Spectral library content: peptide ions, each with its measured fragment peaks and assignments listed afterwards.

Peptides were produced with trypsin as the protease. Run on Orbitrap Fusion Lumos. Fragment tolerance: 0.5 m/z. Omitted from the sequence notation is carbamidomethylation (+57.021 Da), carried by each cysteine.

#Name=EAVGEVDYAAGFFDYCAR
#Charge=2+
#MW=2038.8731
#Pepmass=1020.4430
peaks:
187.2(0.08)
201.2(0.09) (b2)
286.3(0.11)
339.3(0.08) (b4-H2O)
357.3(0.07) (b4)
371.3(0.07)
401.3(0.07)
458.3(0.07) (a5)
468.3(0.10) (b5-H2O)
486.3(0.11) (b5)
569.4(0.34) (y4)
594.4(0.07)
604.4(0.08)
684.5(0.12) (y5)
695.5(0.08)
831.4(0.24) (y6)
835.6(0.08) (a8)
841.5(0.10)
855.6(0.07)
863.8(0.08)
864.7(0.14)
906.6(0.07) (a9)
928.6(0.07)
934.5(0.10) (b9)
942.7(0.12)
955.6(0.11)
978.5(0.20) (y7)
986.4(0.07)
998.6(0.08)
1002.7(0.07)
1005.6(0.10) (b10)
1011.8(0.16) (parent-H2O^2)
1034.6(0.09)
1035.5(0.84) (y8)
1041.8(0.07)
1055.7(0.07)
1068.7(0.09)
1088.6(0.07) (y9-H2O)
1099.8(0.08)
1105.6(0.13)
1106.6(0.91) (y9)
1156.8(0.19)
1177.6(0.77) (y10)
1207.4(0.08)
1215.8(0.12)
1244.8(0.10)
1252.7(0.25)
1287.5(0.11)
1319.8(0.18)
1328.8(0.08)
1340.7(0.65) (y11)
1363.7(0.12)
1380.8(0.18)
1416.8(0.11)
1437.7(0.07) (y12-H2O)
1451.8(0.28)
1455.7(1.00) (y12)
1554.7(0.54) (y13)
1589.9(0.10)
1598.8(0.16)
1669.9(0.11)
1683.8(0.12) (y14)
1718.0(0.07)
1740.8(0.37) (y15)
Assignment confidence: 0.99

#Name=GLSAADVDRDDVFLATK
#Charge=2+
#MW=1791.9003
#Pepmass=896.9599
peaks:
248.3(0.22) (y2)
288.2(0.08)
319.3(0.24) (y3)
407.3(0.08)
432.4(0.15) (y4)
458.3(0.11)
558.4(0.08) (b11^2)
579.4(0.11) (y5)
594.0(0.11)
607.8(0.15) (b12^2)
640.1(0.15) (y11^2)
646.4(0.10)
678.5(0.09) (y6)
681.6(0.11) (b13^2)
707.5(0.08)
785.2(0.09)
812.1(0.16) (y15^2)
816.5(0.08)
868.6(0.08) (y16^2 or b9-NH3)
888.2(0.43) (parent-H2O^2)
891.3(0.28)
903.5(0.15)
907.6(0.08)
947.8(0.09)
1000.5(0.12) (b10)
1008.6(0.14)
1012.8(0.09)
1032.6(0.26)
1044.5(0.09)
1064.7(0.17) (y9)
1070.8(0.13)
1115.6(0.70) (b11)
1123.6(0.14)
1126.7(0.10)
1131.6(0.21)
1146.6(0.07)
1179.6(0.10) (y10)
1191.6(0.11)
1194.7(0.15)
1214.6(0.75) (b12)
1248.7(0.08)
1268.6(0.12)
1278.7(0.12) (y11)
1309.7(0.35)
1325.7(0.25)
1333.7(0.20) (a13)
1361.7(1.00) (b13)
1375.8(0.10) (y12-H2O)
1393.8(0.13) (y12)
1396.7(0.16)
1446.8(0.40) (a14 or y13-H2O)
1464.8(0.13) (y13)
1474.8(0.65) (b14)
1479.8(0.18)
1497.8(0.12)
1517.8(0.33) (a15 or y14-H2O)
1545.8(0.78) (b15)
1550.8(0.09)
1602.8(0.11)
1618.8(0.10) (a16)
1622.9(0.08) (y15)
1628.8(0.11) (b16-H2O)
1646.8(0.18) (b16)
1663.9(0.11)
Assignment confidence: 0.99

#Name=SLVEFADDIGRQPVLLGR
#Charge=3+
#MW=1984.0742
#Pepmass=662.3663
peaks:
173.2(0.13) (a2 or y3^2)
201.2(0.13) (b2)
229.2(0.03)
255.2(0.01)
300.3(0.04) (b3)
401.3(0.01)
429.4(0.03) (b4)
458.4(0.02) (y4)
498.6(0.04) (y9^2)
555.0(0.20) (y10^2)
555.7(0.06)
560.2(0.01)
612.7(0.13) (y11^2)
647.6(0.01)
654.5(0.05) (y6)
669.9(0.07) (y12^2)
670.6(0.08)
705.7(0.34) (y13^2)
756.6(0.01)
770.5(0.02)
779.2(0.80) (y14^2)
793.5(0.03)
834.8(0.18) (y15-H2O^2)
843.7(0.96) (y15^2)
875.3(0.03)
882.6(0.01)
884.6(0.03)
893.3(1.00) (y16^2)
904.5(0.02)
922.6(0.01)
978.6(0.03) (y9-NH3)
1032.6(0.01)
1037.6(0.01)
1051.7(0.01)
1082.6(0.01)
1124.7(0.01)
1321.8(0.01)
Assignment confidence: 0.99

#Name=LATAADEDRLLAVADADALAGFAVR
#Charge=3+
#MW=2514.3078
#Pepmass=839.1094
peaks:
185.7(0.10)
286.6(0.10)
357.6(0.08) (b4)
373.7(0.13)
472.5(0.11) (b9^2)
492.5(0.11) (y4)
493.8(0.07)
515.0(0.07)
529.0(0.21) (b10^2)
543.4(0.08) (b6)
549.6(0.63) (y5)
550.7(0.09) (y5 13C)
564.5(0.09)
571.5(0.08)
576.5(0.08)
585.7(0.18) (b11^2)
612.6(0.15)
620.7(1.00) (y6)
670.7(0.14) (b13^2)
733.7(0.52) (y7)
754.8(0.07) (b15-H2O^2)
763.7(0.08) (b15^2)
804.7(0.54) (y8)
813.6(0.10)
856.7(0.10) (b17^2)
865.3(0.08) (y17^2)
884.6(0.14)
919.7(0.66) (y9)
922.7(0.08) (y18^2)
943.7(0.14) (b9)
955.7(0.09)
983.7(0.13)
987.0(0.19) (y19^2)
990.7(0.48) (y10)
1038.7(0.08) (b10-H2O)
1044.9(0.36) (y20^2)
1054.7(0.09)
1056.7(0.55) (b10)
1080.4(0.52) (y21^2)
1098.7(0.11)
1105.7(0.84) (y11)
1116.0(0.36) (y22^2)
1127.7(0.17)
1141.7(0.08) (a11)
1155.8(0.15)
1157.8(0.08)
1166.5(0.67) (y23^2)
1169.7(0.60) (b11)
1176.7(0.81) (y12)
1202.0(0.18) (y24^2)
1212.8(0.09)
1222.7(0.08) (b12-H2O)
1226.7(0.12)
1240.8(0.98) (b12)
1275.8(0.21) (y13)
1284.7(0.09)
1311.8(0.13)
1339.8(0.53) (b13)
1346.8(0.23) (y14)
1355.7(0.13)
1410.8(0.16) (b14)
1426.8(0.10)
1525.8(0.12) (b15)
1782.9(0.07) (b18)
Assignment confidence: 0.99

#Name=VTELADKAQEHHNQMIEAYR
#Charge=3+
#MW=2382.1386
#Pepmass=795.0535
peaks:
312.2(0.17) (b3-H2O)
538.3(0.10) (y4)
581.5(0.32) (y9^2)
629.4(0.10) (b6)
650.1(0.21) (y10^2)
651.3(0.09)
680.6(0.09) (b12^2)
685.5(0.20) (y17^3)
693.7(0.16)
714.5(0.13) (y11^2)
716.7(0.09)
720.4(0.12)
722.6(0.24)
726.2(0.35)
728.4(0.21) (b13-H2O^2 or y18^3)
732.1(0.70)
737.6(0.10) (b13^2)
745.5(0.12)
748.2(0.09)
754.5(0.36)
756.5(0.17)
760.0(0.37)
762.3(0.52) (y19^3)
770.1(0.16)
778.3(0.13) (y12^2)
782.5(0.17) (y6)
789.4(0.25) (parent-H2O^3)
806.4(0.13)
814.1(0.37) (y13^2)
827.5(0.11)
856.2(0.10)
868.6(0.11)
878.1(0.58) (y14^2)
903.5(0.14)
905.6(0.10)
910.5(0.20) (y7)
920.5(0.15)
926.8(0.11)
935.7(0.60) (y15^2)
945.6(0.09)
953.6(0.16)
957.6(0.09)
962.7(0.26)
971.2(1.00) (y16^2)
974.7(0.10)
978.7(0.11)
988.6(0.09)
1004.6(0.09)
1018.8(0.10)
1024.5(0.65) (y8)
1027.7(0.55) (y17^2)
1031.7(0.10)
1039.7(0.11)
1083.4(0.30)
1085.5(0.09) (b10)
1092.3(0.50) (y18^2)
1142.9(0.28) (y19^2)
1161.6(0.36) (y9)
1198.6(0.11)
1222.6(0.15) (b11)
1298.7(0.19) (y10)
1313.6(0.20)
1321.8(0.10)
1427.7(0.11) (y11)
Assignment confidence: 0.99

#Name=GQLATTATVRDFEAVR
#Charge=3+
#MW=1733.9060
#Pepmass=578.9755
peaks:
169.0(0.04) (b2-NH3)
186.1(0.12) (b2)
201.1(0.05)
286.2(0.14)
299.2(0.05) (b3)
346.2(0.04)
371.3(0.10)
399.3(0.08)
413.4(0.06)
438.1(0.06)
445.3(0.06)
459.4(0.04)
484.3(0.05)
505.4(0.04)
511.3(0.05)
527.5(0.09)
542.2(0.05)
547.2(0.07)
554.5(0.06)
561.5(0.09)
567.4(0.08)
570.2(0.08)
574.4(0.15)
582.5(0.10) (y10^2)
588.3(0.05)
609.5(0.04)
612.5(0.05)
621.3(0.05) (y5)
632.8(0.08) (y11^2)
633.5(0.09)
637.5(0.05)
645.4(0.42)
649.5(0.04)
656.2(0.04)
658.4(0.07)
674.5(0.05)
677.2(0.05)
683.6(0.48) (y12^2)
702.4(0.13)
708.2(0.08)
710.1(0.13) (y13-H2O^2)
719.1(0.79) (y13^2)
728.1(0.05)
732.0(0.05)
735.5(0.06)
739.5(0.05)
745.4(0.04)
758.5(0.52)
766.7(0.15) (y14-H2O^2)
769.4(0.05)
775.7(1.00) (y14^2)
785.5(0.07)
790.4(0.12)
793.8(0.07)
794.5(0.09)
813.4(0.06)
817.7(0.05)
831.5(0.14)
839.5(0.04) (y15^2)
871.5(0.10)
903.5(0.06)
929.6(0.07)
986.6(0.27)
1057.6(0.14)
Assignment confidence: 0.99